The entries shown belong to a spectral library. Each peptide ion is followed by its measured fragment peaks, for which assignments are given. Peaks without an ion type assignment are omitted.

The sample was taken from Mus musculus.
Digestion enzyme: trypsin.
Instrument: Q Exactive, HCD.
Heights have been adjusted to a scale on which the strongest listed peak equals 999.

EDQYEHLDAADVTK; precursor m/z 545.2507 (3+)
• 129.102	423 <y1-H2O>
• 130.086	155 <y1-NH3>
• 136.076	293 <imm(Y)>
• 147.113	595 <y1>
• 227.066	450 <b2-H2O>
• 248.160	333 <y2>
• 258.108	169 <int. DAA>
• 258.145	141 <y5-H2O++>
• 347.230	131 <y3>
• 355.123	283 <b3-H2O>
• 387.188	464 <int. ADVT>
• 462.255	132 <y4>
• 540.770	396 <y10-H2O++>
• 604.332	685 <y6>
• 631.306	492 <y11++>
• 686.820	607 <y12-NH3++>
• 719.358	999 <y7>
• 832.442	865 <y8>
Match confidence: 0.99